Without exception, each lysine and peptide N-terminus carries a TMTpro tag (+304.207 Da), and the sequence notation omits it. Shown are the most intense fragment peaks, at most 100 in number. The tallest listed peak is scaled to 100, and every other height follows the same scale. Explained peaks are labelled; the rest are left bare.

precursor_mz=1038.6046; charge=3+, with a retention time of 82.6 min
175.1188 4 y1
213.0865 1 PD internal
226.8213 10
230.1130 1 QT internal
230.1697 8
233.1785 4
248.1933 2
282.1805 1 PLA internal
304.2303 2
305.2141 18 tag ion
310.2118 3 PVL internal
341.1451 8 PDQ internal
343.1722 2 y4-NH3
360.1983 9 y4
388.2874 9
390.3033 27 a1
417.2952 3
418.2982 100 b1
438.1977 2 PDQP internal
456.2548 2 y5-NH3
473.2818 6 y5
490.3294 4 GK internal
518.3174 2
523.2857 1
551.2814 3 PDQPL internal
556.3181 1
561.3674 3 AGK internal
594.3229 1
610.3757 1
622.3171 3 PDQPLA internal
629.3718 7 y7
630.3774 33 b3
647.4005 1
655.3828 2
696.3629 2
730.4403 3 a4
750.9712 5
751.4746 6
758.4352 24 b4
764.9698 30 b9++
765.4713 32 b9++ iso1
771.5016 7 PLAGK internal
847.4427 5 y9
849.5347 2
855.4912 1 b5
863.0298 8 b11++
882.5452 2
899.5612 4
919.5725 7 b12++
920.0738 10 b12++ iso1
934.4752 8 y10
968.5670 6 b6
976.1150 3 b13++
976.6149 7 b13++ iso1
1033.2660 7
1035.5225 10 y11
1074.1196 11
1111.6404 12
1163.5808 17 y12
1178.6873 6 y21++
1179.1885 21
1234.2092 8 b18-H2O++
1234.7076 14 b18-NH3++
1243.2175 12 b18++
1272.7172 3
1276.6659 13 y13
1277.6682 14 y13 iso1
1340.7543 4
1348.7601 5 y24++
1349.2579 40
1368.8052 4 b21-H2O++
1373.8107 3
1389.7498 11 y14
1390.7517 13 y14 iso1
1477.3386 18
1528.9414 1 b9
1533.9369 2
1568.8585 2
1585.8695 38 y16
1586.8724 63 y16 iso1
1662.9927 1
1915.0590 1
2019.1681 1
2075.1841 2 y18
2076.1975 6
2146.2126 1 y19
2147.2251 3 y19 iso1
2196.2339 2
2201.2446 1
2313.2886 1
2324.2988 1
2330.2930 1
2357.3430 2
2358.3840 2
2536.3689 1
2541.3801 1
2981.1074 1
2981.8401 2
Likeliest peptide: LPDQPLAGKPVLIQTSSMGVIGGAR, 0.99
Molecular formula: C126[13C]14H239N33[15N]4O39S
Explained intensity: 74%
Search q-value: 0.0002
Observed mass: 3112.792 Da
Order not fixed by the main ion series: P2-D3, G8-K9, P10-V11, S17-M18, G19-V20, G22-A24

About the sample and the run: The protease used was trypsin. The measurements were made on Orbitrap Fusion Lumos.